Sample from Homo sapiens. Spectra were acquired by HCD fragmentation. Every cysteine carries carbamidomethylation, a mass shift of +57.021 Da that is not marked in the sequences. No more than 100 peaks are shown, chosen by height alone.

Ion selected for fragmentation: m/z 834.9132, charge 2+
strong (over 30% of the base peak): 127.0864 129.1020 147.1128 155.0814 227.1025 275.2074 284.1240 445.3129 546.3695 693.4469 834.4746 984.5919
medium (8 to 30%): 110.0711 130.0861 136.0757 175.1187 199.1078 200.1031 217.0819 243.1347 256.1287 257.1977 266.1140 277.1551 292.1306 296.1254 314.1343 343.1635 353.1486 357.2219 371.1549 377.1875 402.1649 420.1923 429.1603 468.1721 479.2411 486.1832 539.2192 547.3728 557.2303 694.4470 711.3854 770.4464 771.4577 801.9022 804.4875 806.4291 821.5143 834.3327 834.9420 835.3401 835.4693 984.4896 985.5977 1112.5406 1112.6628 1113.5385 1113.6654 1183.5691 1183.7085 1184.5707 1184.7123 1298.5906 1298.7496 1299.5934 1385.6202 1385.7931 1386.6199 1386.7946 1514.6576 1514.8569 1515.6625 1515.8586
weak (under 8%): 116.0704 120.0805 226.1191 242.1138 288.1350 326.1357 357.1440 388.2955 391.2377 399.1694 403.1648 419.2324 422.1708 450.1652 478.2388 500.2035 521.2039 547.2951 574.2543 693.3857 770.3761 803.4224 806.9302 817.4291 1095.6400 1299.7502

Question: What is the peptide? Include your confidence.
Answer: GPESDAQYQFTGIKK
Match probability: 99%
Other candidates: n/a

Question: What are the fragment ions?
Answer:
120.0805,imm(F)
127.0864,a2
129.1020,y1-H2O
130.0861,y1-NH3
136.0757,imm(Y)
147.1128,y1
155.0814,b2
256.1287,a3
257.1977,y2-H2O
266.1140,b3-H2O
275.2074,y2
284.1240,b3
296.1254,internal PES-H2O
314.1343,internal PES
343.1635,a4
353.1486,b4-H2O
371.1549,b4
388.2955,y3
402.1649,internal SDAQ
429.1603,internal PESD
445.3129,y4
468.1721,b5-H2O
486.1832,b5

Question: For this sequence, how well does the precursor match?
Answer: Calculated m/z 834.9150 implies an error of -2.2 ppm.

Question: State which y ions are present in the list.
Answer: y1, y2, y3 and y4.